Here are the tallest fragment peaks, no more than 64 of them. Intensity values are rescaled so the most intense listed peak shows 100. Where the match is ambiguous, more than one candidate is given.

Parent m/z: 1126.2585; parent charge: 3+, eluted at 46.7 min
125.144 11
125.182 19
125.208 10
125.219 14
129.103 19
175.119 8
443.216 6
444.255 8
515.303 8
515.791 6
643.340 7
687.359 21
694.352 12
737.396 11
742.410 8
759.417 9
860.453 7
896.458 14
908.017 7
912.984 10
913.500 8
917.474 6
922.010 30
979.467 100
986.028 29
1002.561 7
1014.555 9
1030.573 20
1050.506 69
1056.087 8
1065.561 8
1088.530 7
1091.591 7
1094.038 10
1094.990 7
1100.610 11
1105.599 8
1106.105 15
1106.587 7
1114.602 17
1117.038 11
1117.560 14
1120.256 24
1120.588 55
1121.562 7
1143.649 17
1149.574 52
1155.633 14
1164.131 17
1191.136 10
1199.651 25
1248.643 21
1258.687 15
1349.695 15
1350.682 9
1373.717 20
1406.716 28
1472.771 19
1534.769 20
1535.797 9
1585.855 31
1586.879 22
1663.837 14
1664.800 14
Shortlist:
1) SSIRAPFTGIIDDVIKEQGTVVAPGMGSEVFR	99%
Modifications: none | Elemental formula: C149H242N40O47S | Calculated monoisotopic mass: 3375.7497 Da | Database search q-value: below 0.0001 | Species: Cellulophaga lytica | Order not shown by the fragments: S1-R4, P6-F7, P24-M26, G27-F31
Ion assignments: 175.119 [y1], 443.216 [IDDV internal], 444.255 [b4], 515.303 [b5], 515.791 [b10^2+], 687.359 [b13^2+], 694.352 [y6], 759.417 [b7], 860.453 [b8], 896.458 [y17^2+], 912.984 [b17-H2O^2+], 913.500 [b17-NH3^2+], 917.474 [b9], 922.010 [b17^2+], 979.467 [y9], 986.028 [b18^2+], 1014.555 [b19^2+], 1030.573 [b10], 1050.506 [y10], 1105.599 [b21-H2O^2+], 1106.105 [b21-NH3^2+], 1114.602 [b21^2+], 1117.560 [y21^2+], 1120.256 [p-H2O^3+], 1120.588 [p-NH3^3+], 1143.649 [b11], 1149.574 [y11], 1155.633 [b22-NH3^2+], 1164.131 [b22^2+], 1191.136 [b23-NH3^2+], 1199.651 [b23^2+], 1248.643 [y12], 1258.687 [b12], 1349.695 [y13], 1373.717 [b13], 1406.716 [y14], 1472.771 [b14], 1534.769 [y15], 1585.855 [b15], 1663.837 [y16]

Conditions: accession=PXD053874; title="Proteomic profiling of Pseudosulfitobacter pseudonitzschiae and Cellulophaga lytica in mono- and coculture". Species listed for the study: Cellulophaga lytica and Pseudosulfitobacter pseudonitzschiae. Experimental condition: material: cells from agar colonies; medium: RMAR agar (1.2% agar). Protease used: trypsin. Spectra from Orbitrap Exploris 480, fragmentation method HCD.